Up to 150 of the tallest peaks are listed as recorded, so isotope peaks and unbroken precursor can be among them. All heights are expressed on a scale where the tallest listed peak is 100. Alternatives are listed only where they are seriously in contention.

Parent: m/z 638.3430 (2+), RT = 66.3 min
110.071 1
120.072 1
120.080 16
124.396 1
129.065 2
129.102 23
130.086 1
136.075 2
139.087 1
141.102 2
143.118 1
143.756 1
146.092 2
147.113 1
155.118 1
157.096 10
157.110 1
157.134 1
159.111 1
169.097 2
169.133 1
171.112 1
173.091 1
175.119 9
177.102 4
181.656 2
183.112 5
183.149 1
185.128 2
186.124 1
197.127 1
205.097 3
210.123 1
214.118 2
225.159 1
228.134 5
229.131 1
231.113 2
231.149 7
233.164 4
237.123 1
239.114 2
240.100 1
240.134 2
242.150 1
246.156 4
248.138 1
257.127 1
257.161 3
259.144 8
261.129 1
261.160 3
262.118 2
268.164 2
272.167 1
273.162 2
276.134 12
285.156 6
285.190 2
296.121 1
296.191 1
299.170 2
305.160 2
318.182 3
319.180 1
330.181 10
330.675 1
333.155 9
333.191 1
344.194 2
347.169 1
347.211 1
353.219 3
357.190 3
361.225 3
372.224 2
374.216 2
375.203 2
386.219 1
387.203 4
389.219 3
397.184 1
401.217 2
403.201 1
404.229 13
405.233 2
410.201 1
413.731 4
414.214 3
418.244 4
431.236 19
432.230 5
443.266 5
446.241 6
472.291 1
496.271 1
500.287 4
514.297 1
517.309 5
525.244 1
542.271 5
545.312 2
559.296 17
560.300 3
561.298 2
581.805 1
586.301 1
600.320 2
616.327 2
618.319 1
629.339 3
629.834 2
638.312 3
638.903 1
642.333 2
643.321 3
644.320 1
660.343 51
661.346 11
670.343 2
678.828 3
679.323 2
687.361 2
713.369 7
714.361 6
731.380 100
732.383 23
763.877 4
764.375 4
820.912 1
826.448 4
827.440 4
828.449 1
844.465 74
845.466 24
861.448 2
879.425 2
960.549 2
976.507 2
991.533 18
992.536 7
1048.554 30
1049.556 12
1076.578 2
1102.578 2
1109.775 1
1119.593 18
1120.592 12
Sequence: GVAGFLATQGQAR
Posterior probability: 0.99
Modifications: none; Molecular formula: C55H90N18O17; Monoisotopic mass: 1274.6731 Da; Explained intensity: 74%; Bond coverage: 11 of 12; Source protein: N-acetylmuramoyl-L-alanine amidase Rv3717 (Rv3717, I6Y4D2); Position in protein: 229-241; Observed mass: 1274.671 Da
Assignments:
120.080 imm. F
129.065 int. AG
129.102 a2
139.087 b2-H2O
143.118 int. VA-CO
157.096 b2
157.110 y1-H2O
157.134 int. LA-CO
171.112 int. VA
173.091 int. AT
175.119 y1
177.102 int. GF-CO
185.128 int. LA
205.097 int. GF
210.123 b3-H2O
228.134 b3
229.131 y2-NH3
233.164 int. FL-CO
246.156 y2
257.127 int. GQA
257.161 a4
261.160 int. FL
276.134 int. AGF
285.156 b4
318.182 int. GFL
330.675 y6++
357.190 y3-NH3
374.216 y3
375.203 int. VAGF
389.219 int. AGFL
413.731 y8-H2O++
414.214 b5-H2O
431.236 y4
496.271 y9++
542.271 y5-NH3
545.312 b6
559.296 y5
560.300 y5 iso1
561.298 y5 iso2
629.339 p-H2O++
642.333 y6-H2O
643.321 y6-NH3
644.320 y6-NH3 iso1
660.343 y6
661.346 y6 iso1
713.369 y7-H2O
714.361 y7-NH3
731.380 y7
732.383 y7 iso1
826.448 y8-H2O
827.440 b9-H2O
828.449 b9-H2O iso1
844.465 y8
845.466 y8 iso1
991.533 y9
992.536 y9 iso1
1048.554 y10
1049.556 y10 iso1
1119.593 y11
1120.592 y11 iso1

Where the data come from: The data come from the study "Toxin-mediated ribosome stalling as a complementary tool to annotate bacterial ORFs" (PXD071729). The biological source of the sample is Mycobacterium tuberculosis H37Rv. Proteins were subjected to digestion with trypsin. The data come from Orbitrap Eclipse.